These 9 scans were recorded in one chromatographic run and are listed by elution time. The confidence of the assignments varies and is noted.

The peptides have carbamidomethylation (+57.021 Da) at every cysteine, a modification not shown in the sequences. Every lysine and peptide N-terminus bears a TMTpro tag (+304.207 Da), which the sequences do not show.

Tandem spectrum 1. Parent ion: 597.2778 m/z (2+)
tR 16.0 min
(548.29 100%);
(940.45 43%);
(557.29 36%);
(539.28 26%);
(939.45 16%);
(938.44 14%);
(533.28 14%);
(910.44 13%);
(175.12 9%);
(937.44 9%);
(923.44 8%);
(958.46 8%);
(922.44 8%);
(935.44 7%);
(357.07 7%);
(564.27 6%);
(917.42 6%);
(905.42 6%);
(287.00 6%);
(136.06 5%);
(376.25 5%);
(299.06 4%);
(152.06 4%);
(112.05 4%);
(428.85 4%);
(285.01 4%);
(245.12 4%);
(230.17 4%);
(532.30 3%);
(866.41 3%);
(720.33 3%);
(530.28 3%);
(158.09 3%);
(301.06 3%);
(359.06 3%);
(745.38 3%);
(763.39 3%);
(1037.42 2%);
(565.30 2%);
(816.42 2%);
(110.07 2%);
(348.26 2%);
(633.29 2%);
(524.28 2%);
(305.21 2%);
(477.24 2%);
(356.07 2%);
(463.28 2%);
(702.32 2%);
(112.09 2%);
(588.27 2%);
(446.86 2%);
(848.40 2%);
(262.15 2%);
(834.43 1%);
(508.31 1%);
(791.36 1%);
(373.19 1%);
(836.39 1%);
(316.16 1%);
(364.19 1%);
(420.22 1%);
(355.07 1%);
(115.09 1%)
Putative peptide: ASS[+79.9663]SGSASR [98%]
What each peak is:
mz,ion
175.12,y1
262.15,y2
420.22,y4
477.24,y5
564.27,y6
376.25,b1
463.28,b2
158.09,y1-NH3
245.12,y2-NH3
316.16,y3-NH3
633.29,y7-H3PO4
720.33,y8-H3PO4
532.30,b3-H3PO4
763.39,b6-H3PO4
834.43,b7-H3PO4
348.26,a1
548.29,p-H3PO4 2+
588.27,p-H2O 2+
112.09,imm R-NH3
305.21,whole tag

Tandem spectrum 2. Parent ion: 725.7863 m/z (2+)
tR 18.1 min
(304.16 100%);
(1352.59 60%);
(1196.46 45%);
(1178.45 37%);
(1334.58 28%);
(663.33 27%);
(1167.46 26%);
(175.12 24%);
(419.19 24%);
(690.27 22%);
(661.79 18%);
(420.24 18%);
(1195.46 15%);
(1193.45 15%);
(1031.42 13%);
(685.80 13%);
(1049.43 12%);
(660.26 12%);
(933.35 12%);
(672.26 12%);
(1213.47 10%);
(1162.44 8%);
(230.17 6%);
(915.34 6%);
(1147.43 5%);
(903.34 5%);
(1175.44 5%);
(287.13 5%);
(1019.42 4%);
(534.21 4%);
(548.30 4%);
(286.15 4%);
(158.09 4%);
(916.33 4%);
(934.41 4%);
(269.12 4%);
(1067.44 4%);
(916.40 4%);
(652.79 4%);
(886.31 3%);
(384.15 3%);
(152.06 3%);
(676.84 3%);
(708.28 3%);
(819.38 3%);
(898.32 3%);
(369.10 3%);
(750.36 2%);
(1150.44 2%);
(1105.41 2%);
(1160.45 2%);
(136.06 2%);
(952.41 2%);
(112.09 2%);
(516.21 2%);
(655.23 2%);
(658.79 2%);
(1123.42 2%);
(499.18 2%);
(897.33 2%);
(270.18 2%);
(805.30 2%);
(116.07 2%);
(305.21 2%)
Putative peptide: DQDSS[+79.9663]DDER [95%]
What each peak is:
mz,ion
175.12,y1
304.16,y2
419.19,y3
534.21,y4
420.24,b1
548.30,b2
663.33,b3
750.36,b4
158.09,y1-NH3
286.15,y2-H2O
287.13,y2-NH3
690.27,y6-H3PO4
805.30,y7-H3PO4
933.35,y8-H3PO4
819.38,b5-H3PO4
934.41,b6-H3PO4
1049.43,b7-H3PO4
112.09,imm R-NH3
305.21,whole tag

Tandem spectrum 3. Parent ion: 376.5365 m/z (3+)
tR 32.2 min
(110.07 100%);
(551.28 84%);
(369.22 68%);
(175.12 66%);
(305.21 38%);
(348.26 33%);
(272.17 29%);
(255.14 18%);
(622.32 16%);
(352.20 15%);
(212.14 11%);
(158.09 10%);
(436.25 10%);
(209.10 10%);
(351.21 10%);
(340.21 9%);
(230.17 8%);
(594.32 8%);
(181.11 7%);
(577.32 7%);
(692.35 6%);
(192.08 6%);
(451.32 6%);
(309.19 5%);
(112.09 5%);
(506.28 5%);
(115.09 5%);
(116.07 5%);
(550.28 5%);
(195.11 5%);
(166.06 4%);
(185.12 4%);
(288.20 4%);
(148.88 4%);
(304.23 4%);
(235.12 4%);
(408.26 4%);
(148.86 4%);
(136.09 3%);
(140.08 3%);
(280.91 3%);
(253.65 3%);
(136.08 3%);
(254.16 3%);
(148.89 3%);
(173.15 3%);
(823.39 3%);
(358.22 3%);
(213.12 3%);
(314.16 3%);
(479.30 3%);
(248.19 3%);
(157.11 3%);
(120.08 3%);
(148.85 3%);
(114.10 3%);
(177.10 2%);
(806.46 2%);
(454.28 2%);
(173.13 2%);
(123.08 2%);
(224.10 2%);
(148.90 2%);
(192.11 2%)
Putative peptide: MDAHPPR [99%]
What each peak is:
mz,ion
175.12,y1
272.17,y2
369.22,y3
185.12,y3 2+
506.28,y4
253.65,y4 2+
577.32,y5
692.35,y6
436.25,b1
551.28,b2
622.32,b3
157.11,y1-H2O
158.09,y1-NH3
254.16,y2-H2O
255.14,y2-NH3
351.21,y3-H2O
352.20,y3-NH3
408.26,a1
594.32,a3
181.11,AH-CO internal
195.11,PP internal
209.10,AH internal
235.12,HP internal
110.07,imm H
112.09,imm R-NH3
305.21,whole tag

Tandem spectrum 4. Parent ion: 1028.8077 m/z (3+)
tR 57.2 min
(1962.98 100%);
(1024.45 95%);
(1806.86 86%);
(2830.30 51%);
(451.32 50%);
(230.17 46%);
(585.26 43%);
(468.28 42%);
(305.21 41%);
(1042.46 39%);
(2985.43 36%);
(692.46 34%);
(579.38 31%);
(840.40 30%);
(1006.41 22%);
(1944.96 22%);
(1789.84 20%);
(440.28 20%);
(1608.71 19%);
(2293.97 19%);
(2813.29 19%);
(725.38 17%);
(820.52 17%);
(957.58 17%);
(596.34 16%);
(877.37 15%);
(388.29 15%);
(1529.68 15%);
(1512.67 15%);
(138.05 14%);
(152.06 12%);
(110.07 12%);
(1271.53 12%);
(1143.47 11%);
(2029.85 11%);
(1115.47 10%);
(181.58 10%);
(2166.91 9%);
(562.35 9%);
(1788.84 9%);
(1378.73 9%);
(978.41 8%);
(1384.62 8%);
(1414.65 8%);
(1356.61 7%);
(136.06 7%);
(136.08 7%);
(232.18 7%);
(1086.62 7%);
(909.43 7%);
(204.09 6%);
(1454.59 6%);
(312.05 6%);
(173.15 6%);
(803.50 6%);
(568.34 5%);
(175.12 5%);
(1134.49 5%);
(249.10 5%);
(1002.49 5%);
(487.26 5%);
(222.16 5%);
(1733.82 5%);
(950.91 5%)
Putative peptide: YQEDSDPERS[+79.9663]DYEEHQLQK [75%] / YQEDS[+79.9663]DPERSDYEEHQLQK [25%]
What each peak is for the leading candidate:
mz,ion
451.32,y1
579.38,y2
692.46,y3
820.52,y4
957.58,y5
1086.62,y6
1378.73,y8
468.28,b1
596.34,b2
725.38,b3
840.40,b4
1042.46,b6
562.35,y2-NH3
803.50,y4-NH3
1944.96,y13-H3PO4
909.43,b5-H2O
1024.45,b6-H2O
1608.71,b11-H3PO4
950.91,b13-H3PO4 2+
2029.85,b14-H3PO4
2166.91,b15-H3PO4
440.28,a1
568.34,a2
110.07,imm H
136.08,imm Y
305.21,whole tag

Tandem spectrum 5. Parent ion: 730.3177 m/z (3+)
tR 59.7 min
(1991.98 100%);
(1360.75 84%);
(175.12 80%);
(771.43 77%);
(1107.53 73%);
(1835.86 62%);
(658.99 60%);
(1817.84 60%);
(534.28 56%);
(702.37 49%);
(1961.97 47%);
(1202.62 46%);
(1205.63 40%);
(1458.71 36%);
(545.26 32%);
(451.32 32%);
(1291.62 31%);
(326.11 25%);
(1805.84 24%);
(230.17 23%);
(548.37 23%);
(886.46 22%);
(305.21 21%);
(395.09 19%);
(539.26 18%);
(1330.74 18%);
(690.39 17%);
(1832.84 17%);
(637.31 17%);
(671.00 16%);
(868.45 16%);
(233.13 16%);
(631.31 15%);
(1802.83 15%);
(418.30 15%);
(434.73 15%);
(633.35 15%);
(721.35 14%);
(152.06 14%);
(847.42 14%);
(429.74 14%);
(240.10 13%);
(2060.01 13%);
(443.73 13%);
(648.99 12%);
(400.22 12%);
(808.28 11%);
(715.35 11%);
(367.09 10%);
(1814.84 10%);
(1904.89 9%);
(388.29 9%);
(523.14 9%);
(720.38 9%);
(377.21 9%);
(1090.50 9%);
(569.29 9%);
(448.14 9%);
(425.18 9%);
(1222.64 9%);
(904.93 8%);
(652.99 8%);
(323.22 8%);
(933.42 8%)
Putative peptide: GGDVS[+79.9663]PSPYSSS[+79.9663]SWRR [15%] / GGDVS[+79.9663]PSPYSS[+79.9663]SSWRR [15%] / GGDVS[+79.9663]PSPYSSSS[+79.9663]WRR [15%] / GGDVS[+79.9663]PSPYS[+79.9663]SSSWRR [10%]
What each peak is for the leading candidate:
mz,ion
175.12,y1
534.28,b3
633.35,b4
847.42,y7-H3PO4
1107.53,y9-H3PO4
1291.62,y11-H3PO4
702.37,b5-H3PO4
886.46,b7-H3PO4
305.21,whole tag

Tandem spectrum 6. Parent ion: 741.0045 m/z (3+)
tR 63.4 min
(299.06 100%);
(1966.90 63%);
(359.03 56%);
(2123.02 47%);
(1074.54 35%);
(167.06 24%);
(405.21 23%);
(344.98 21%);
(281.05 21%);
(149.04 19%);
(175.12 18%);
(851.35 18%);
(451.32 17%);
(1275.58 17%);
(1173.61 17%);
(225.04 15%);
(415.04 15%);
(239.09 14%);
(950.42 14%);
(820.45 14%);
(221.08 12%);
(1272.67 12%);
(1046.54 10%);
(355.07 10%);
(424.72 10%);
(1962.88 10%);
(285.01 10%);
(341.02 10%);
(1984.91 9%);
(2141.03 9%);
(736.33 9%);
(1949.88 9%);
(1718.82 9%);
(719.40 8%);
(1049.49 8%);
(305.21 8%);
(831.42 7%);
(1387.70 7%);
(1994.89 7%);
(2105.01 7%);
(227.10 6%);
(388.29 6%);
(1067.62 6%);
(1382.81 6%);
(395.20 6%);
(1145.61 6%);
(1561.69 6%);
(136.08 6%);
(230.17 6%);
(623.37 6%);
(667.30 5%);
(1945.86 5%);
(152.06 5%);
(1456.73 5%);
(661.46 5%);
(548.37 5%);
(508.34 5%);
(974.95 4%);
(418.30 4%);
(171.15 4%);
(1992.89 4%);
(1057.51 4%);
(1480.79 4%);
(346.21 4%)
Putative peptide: REEEPEVVDS[+79.9663]FDTER [99%]
What each peak is:
mz,ion
175.12,y1
405.21,y3
667.30,y5
719.40,b3
424.72,b4 2+
1074.54,b6
1173.61,b7
1272.67,b8
1387.70,b9
736.33,y6-H3PO4
851.35,y7-H3PO4
950.42,y8-H3PO4
1049.49,y9-H3PO4
1275.58,y11-H3PO4
831.42,b4-NH3
1057.51,b6-NH3
1456.73,b10-H3PO4
1718.82,b12-H3PO4
1046.54,a6
1145.61,a7
305.21,whole tag

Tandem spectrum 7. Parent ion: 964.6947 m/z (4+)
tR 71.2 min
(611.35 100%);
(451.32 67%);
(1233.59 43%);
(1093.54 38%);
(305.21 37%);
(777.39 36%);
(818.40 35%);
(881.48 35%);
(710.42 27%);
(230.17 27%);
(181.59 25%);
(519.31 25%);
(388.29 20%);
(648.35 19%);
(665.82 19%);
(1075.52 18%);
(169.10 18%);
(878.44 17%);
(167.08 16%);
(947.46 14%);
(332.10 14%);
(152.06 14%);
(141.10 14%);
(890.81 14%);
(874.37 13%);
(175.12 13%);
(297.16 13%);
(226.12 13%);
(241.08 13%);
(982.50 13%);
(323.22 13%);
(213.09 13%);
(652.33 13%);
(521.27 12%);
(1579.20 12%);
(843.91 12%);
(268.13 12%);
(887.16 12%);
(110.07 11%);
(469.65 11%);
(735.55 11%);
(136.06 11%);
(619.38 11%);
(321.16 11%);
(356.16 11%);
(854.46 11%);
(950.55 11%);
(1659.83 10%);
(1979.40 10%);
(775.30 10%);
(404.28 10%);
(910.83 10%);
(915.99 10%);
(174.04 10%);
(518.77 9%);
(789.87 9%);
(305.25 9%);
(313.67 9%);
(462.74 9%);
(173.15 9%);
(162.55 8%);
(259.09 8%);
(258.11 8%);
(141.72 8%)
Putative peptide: VDEETSQAS[+79.9663]PLEGGGSNVETPSTSACGNVCK [90%]
What each peak is:
mz,ion
451.32,y1
611.35,y2
710.42,y3
881.48,y5
521.27,y6 2+
404.28,b1
519.31,b2
648.35,b3
777.39,b4
878.44,b5
1093.54,b7
947.46,b6-H2O
1075.52,b7-H2O
1233.59,b9-H3PO4
241.08,EE-H2O internal
259.09,EE internal
332.10,CGN internal
305.21,whole tag

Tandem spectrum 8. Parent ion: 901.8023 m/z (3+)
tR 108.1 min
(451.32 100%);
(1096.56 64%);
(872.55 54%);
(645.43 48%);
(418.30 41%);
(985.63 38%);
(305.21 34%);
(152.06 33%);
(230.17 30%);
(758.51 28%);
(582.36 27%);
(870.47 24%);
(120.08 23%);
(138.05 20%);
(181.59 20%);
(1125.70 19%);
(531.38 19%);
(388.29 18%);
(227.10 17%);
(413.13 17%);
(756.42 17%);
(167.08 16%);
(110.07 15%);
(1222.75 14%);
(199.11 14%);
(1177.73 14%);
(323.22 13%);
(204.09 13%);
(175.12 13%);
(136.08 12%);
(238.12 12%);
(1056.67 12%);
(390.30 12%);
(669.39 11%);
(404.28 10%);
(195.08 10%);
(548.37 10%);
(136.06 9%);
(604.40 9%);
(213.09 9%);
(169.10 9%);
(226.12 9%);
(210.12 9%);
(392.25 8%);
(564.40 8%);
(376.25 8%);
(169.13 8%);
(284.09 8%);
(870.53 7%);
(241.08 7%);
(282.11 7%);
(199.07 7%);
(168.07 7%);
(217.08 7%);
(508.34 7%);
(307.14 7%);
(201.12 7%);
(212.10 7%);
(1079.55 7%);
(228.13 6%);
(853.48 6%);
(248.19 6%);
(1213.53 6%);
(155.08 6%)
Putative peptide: IINLNLAS[+79.9663]PASEPENSSMK [90%] / IINLNLASPAS[+79.9663]EPENSSMK [5%]
What each peak is for the leading candidate:
mz,ion
451.32,y1
582.36,y2
669.39,y3
756.42,y4
870.47,y5
1096.56,y7
418.30,b1
531.38,b2
645.43,b3
758.51,b4
872.55,b5
985.63,b6
1056.67,b7
1125.70,b8-H3PO4
1222.75,b9-H3PO4
390.30,a1
169.10,PA internal
199.07,SE-H2O internal
199.11,EP-CO internal
217.08,SE internal
227.10,EP internal
228.13,IN internal
305.21,whole tag

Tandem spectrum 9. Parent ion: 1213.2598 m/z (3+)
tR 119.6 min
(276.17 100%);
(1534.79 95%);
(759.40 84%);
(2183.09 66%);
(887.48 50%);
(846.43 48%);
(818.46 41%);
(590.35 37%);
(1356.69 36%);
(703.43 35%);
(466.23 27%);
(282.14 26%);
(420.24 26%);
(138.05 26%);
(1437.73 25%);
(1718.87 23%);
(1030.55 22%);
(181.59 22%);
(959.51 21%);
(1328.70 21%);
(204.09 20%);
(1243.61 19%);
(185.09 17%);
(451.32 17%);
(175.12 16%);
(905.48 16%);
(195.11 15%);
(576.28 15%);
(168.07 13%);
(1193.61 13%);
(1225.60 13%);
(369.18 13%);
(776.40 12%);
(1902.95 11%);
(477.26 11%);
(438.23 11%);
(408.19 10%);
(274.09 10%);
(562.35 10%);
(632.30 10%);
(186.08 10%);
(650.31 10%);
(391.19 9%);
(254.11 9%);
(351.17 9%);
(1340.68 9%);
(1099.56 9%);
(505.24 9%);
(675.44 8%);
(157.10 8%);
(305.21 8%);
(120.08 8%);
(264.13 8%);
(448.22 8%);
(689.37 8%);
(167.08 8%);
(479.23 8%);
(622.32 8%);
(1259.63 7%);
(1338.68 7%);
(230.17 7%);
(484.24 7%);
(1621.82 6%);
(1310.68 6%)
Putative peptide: DGLLDSPDS[+79.9663]GLPPSPSPSPPFYALSPGTLDTR [65%] / DGLLDS[+79.9663]PDSGLPPSPSPSPPFYALSPGTLDTR [35%]
What each peak is for the leading candidate:
mz,ion
175.12,y1
276.17,y2
391.19,y3
759.40,y7
846.43,y8
959.51,y9
1030.55,y10
1193.61,y11
1340.68,y12
1437.73,y13
1534.79,y14
1621.82,y15
1718.87,y16
1902.95,y18
420.24,b1
477.26,b2
590.35,b3
703.43,b4
818.46,b5
905.48,b6
887.48,b6-H2O
1099.56,b8-H2O
1243.61,b10-H3PO4
1356.69,b11-H3PO4
562.35,a3
675.44,a4
157.10,SP-CO internal
167.08,SP-H2O internal
185.09,SP internal
195.11,PP internal
264.13,PPS-H2O internal
282.14,PPS internal
369.18,PSPS internal
408.19,PFY internal
466.23,PPSPS internal
479.23,PFYA internal
484.24,PGTLD internal
505.24,PPFY internal
576.28,PPFYA internal
689.37,PPFYAL internal
120.08,imm F
305.21,whole tag

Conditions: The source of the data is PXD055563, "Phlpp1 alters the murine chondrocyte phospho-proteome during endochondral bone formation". The biological source of the sample is Mus musculus. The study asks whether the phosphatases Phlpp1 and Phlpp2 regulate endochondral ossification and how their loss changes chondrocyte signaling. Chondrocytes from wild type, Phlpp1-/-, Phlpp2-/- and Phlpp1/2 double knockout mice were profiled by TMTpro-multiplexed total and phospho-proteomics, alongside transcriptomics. Experimental condition: material: chondrocytes; extract: phosphopeptide enriched (Fe-NTA); fraction: 08. Digestion enzyme: trypsin. Mass spectrometer: Orbitrap Fusion Lumos.